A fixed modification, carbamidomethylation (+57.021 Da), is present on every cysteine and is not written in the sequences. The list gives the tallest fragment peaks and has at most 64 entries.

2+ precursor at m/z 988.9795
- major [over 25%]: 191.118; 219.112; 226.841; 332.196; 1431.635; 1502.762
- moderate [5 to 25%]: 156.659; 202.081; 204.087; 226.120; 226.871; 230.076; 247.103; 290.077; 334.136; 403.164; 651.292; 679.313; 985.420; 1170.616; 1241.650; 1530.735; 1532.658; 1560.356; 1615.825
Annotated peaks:
247.103 y2
334.136 y3
1431.635 y12
1532.658 y13
219.112 b2
332.196 b3
1170.616 b10
1241.650 b11
1530.735 b13
230.076 y2-NH3
191.118 a2
202.081 SN internal
403.164 CEL internal
Call: AFLLTPRNQEACELSNN, 0.99
PTMs: only the fixed ones; Theoretical neutral mass: 1975.9422 Da; Error: +1.1 ppm; Intensity explained: 55%; Protein: Apolipoprotein M (APOM, F6UEG9); Position in protein: 239-255; Residues the ladder does not order: A1-F2, P6-E10, C12-E13

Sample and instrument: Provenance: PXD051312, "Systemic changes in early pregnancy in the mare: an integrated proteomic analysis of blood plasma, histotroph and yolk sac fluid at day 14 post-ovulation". Derived from Equus caballus. Sample details: health: non-pregnant; time: day 14 post-ovulation. The digestion used trypsin. Fragmentation was carried out by HCD.